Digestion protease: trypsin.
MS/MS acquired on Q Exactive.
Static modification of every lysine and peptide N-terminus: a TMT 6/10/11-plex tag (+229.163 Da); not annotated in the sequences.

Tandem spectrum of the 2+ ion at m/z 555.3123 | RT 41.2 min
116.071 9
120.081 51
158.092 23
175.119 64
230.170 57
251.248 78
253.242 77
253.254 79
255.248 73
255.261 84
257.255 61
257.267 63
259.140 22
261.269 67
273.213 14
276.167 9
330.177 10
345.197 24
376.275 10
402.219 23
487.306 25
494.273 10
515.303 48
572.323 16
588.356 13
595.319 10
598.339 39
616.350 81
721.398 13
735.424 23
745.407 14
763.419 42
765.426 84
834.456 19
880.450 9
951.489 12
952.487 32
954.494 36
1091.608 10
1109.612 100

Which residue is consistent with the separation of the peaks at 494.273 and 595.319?
The spacing of 101.046 matches threonine (T), whose residue mass is 101.048.

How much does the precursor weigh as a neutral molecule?
Using (m/z − 1.00728) × 2, the mass is 1108.610 Da.

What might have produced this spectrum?
1. DGLTFATR (99%)

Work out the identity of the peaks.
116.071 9 unknown
120.081 51 imm F
158.092 23 y1-NH3
175.119 64 y1
230.170 57 whole tag
251.248 78 unknown
253.242 77 unknown
253.254 79 unknown
255.248 73 unknown
255.261 84 unknown
257.255 61 unknown
257.267 63 unknown
259.140 22 y2-NH3
261.269 67 unknown
273.213 14 unknown
276.167 9 y2
330.177 10 y3-NH3
345.197 24 b1
376.275 10 unknown
402.219 23 b2
487.306 25 a3
494.273 10 y4
515.303 48 b3
572.323 16 unknown
588.356 13 a4
595.319 10 y5
598.339 39 b4-H2O
616.350 81 b4
721.398 13 unknown
735.424 23 a5
745.407 14 b5-H2O
763.419 42 b5
765.426 84 y7
834.456 19 b6
880.450 9 unknown
951.489 12 unknown
952.487 32 unknown
954.494 36 unknown
1091.608 10 unknown
1109.612 100 precursor

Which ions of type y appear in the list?
y1, y2, y4, y5 and y7.

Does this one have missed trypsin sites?
The peptide contains none.

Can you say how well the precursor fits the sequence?
With a calculated m/z of 555.3113, the error comes to +1.9 ppm.